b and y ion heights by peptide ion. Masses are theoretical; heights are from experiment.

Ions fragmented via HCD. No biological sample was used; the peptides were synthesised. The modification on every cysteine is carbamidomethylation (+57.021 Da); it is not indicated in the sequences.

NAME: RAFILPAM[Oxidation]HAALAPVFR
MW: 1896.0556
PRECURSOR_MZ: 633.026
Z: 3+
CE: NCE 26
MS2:
773.467; 1.00 y7 / 562.805; 0.98 b10^2+ / 527.287; 0.67 b9^2+
598.324; 0.65 b11^2+ / 844.504; 0.49 y8 / 702.430; 0.40 y6
601.382; 0.38 b5 / 491.285; 0.36 y9^2+ / 589.346; 0.36 y5
916.507; 0.34 b8 / 518.309; 0.30 y4 / 654.866; 0.27 b12^2+
769.472; 0.19 b7 / 690.384; 0.18 b13^2+ / 648.848; 0.15 y12^2+
981.563; 0.14 y9 / 564.803; 0.09 y10^2+ / 175.119; 0.08 y1
349.721; 0.06 b6^2+ / 385.240; 0.06 b7^2+ / 458.757; 0.05 b8^2+
488.298; 0.05 b4 / 788.445; 0.03 b15^2+ / 322.187; 0.02 y2
705.390; 0.02 y13^2+ / 870.985; 0.01 y16^2+ / 1053.566; 0.01 b9
1296.688; 0.01 y12

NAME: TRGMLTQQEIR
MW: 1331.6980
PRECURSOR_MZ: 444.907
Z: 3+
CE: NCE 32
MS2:
545.304; 1.00 y4 / 559.302; 0.99 b5 / 446.218; 0.76 b4
288.203; 0.62 y2 / 175.119; 0.58 y1 / 417.246; 0.46 y3
673.363; 0.43 y5 / 660.350; 0.33 b6 / 774.410; 0.28 y6
330.679; 0.15 b6^2+ / 315.178; 0.12 b3 / 158.092; 0.09 b3^2+
788.408; 0.09 b7 / 258.156; 0.04 b2 / 337.185; 0.02 y5^2+
223.613; 0.01 b4^2+

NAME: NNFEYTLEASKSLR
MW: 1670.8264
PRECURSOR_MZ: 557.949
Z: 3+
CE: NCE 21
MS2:
722.378; 1.00 y12^2+ / 648.843; 0.62 y11^2+ / 584.322; 0.51 y10^2+
229.093; 0.28 b2 / 502.790; 0.15 y9^2+ / 376.162; 0.09 b3
779.399; 0.08 y13^2+ / 452.267; 0.03 y8^2+ / 505.204; 0.03 b4
331.203; 0.02 y6^2+ / 395.725; 0.02 y7^2+ / 661.399; 0.01 y6

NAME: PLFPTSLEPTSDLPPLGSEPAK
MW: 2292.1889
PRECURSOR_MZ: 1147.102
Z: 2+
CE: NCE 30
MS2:
895.488; 1.00 y9 / 1408.732; 0.75 y14 / 211.144; 0.62 b2
315.203; 0.32 y3 / 1008.572; 0.28 y10 / 358.213; 0.25 b3
885.472; 0.25 b8 / 968.499; 0.19 y19^2+ / 588.299; 0.16 y6
798.436; 0.14 y8 / 1042.033; 0.13 y20^2+ / 1537.774; 0.13 y15
756.429; 0.09 b7 / 643.345; 0.07 b6 / 455.265; 0.06 b4
556.313; 0.06 b5 / 1398.715; 0.06 b13 / 704.870; 0.05 y14^2+
1123.599; 0.05 y11 / 1210.631; 0.05 y12 / 147.113; 0.04 y1
531.277; 0.04 y5 / 1311.679; 0.04 y13 / 1650.859; 0.04 y16
218.150; 0.03 y2 / 444.245; 0.03 y4 / 1285.631; 0.03 b12
1935.991; 0.03 y19 / 1737.891; 0.02 y17 / 982.524; 0.01 b9

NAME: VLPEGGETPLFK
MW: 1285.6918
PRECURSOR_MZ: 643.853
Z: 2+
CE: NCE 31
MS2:
537.777; 1.00 y10^2+ / 848.451; 0.23 y8 / 1074.547; 0.15 y10
977.494; 0.10 y9 / 504.318; 0.07 y4 / 213.160; 0.06 b2
147.113; 0.05 y1 / 294.181; 0.04 y2 / 594.319; 0.03 y11^2+
605.366; 0.03 y5 / 791.430; 0.02 y7

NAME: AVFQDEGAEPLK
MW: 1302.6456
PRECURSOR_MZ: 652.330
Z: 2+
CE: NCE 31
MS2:
858.420; 1.00 y8 / 357.250; 0.66 y3 / 1133.547; 0.53 y10
171.113; 0.37 b2 / 986.479; 0.35 y9 / 614.351; 0.32 y6
743.393; 0.29 y7 / 567.277; 0.28 y10^2+ / 147.113; 0.22 y1
318.181; 0.11 b3 / 486.292; 0.11 y4 / 493.743; 0.10 y9^2+
260.197; 0.06 y2 / 557.329; 0.05 y5 / 446.240; 0.02 b4
561.267; 0.02 b5 / 818.368; 0.01 b8

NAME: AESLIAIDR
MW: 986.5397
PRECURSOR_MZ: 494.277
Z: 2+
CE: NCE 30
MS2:
787.467; 1.00 y7 / 474.267; 0.99 y4 / 587.351; 0.95 y5
201.087; 0.55 b2 / 288.119; 0.30 b3 / 700.435; 0.23 y6
175.119; 0.21 y1 / 403.230; 0.21 y3 / 401.203; 0.10 b4
290.146; 0.08 y2 / 294.179; 0.05 y5^2+ / 514.287; 0.02 b5
916.510; 0.02 y8

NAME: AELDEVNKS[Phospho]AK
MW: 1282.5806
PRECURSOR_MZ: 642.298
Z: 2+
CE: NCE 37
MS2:
201.087; 1.00 b2 / 147.113; 0.14 y1 / 218.150; 0.09 y2
726.355; 0.09 y6 / 314.171; 0.07 b3 / 429.198; 0.05 b4
558.241; 0.05 b5 / 627.286; 0.04 y5 / 385.148; 0.03 y3
657.309; 0.03 b6 / 970.424; 0.03 y8 / 1083.508; 0.03 y9

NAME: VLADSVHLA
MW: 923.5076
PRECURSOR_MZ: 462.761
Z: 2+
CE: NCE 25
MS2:
712.362; 1.00 y7 / 213.160; 0.36 b2 / 825.446; 0.18 y8
641.325; 0.16 y6 / 340.198; 0.08 y3 / 526.298; 0.06 y5
413.227; 0.05 y8^2+ / 284.197; 0.04 b3 / 439.266; 0.02 y4

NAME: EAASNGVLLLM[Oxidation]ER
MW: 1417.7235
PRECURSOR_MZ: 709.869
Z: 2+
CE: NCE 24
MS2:
790.449; 1.00 y6 / 677.365; 0.56 y5 / 564.281; 0.51 y4
946.539; 0.37 y8 / 451.197; 0.31 y3 / 1060.582; 0.19 y9
1147.614; 0.18 y10 / 201.087; 0.14 b2 / 889.518; 0.14 y7
272.124; 0.12 b3 / 304.162; 0.09 y2 / 629.289; 0.07 b7
359.156; 0.06 b4 / 609.829; 0.06 y11^2+ / 1218.651; 0.06 y11
175.119; 0.05 y1 / 742.373; 0.05 b8 / 473.199; 0.04 b5
855.457; 0.04 b9 / 530.221; 0.03 b6 / 574.311; 0.03 y10^2+
530.795; 0.02 y9^2+ / 968.541; 0.02 b10

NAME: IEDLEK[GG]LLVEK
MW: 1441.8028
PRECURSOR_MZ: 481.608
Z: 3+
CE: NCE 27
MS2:
488.308; 1.00 y4 / 375.224; 0.80 y3 / 601.392; 0.72 y5
665.367; 0.69 y10^2+ / 243.134; 0.65 b2 / 276.155; 0.51 y2
600.845; 0.45 y9^2+ / 358.161; 0.40 b3 / 147.113; 0.32 y1
843.530; 0.29 y6 / 972.572; 0.28 y7 / 955.509; 0.23 b7
543.332; 0.22 y8^2+ / 600.288; 0.22 b5 / 842.425; 0.20 b6
422.269; 0.17 y6^2+ / 471.245; 0.14 b4 / 486.790; 0.14 y7^2+
421.716; 0.10 b6^2+ / 1068.594; 0.06 b8 / 534.800; 0.04 b8^2+
301.200; 0.03 y5^2+

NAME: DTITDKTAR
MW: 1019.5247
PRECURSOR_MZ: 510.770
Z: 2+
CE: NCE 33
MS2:
691.373; 1.00 y6 / 475.299; 0.35 y4 / 590.326; 0.35 y5
804.457; 0.26 y7 / 217.082; 0.24 b2 / 402.732; 0.24 y7^2+
346.190; 0.15 y6^2+ / 453.256; 0.13 y8^2+ / 347.204; 0.12 y3
175.119; 0.11 y1 / 246.156; 0.04 y2 / 431.214; 0.03 b4
295.666; 0.02 y5^2+ / 330.166; 0.02 b3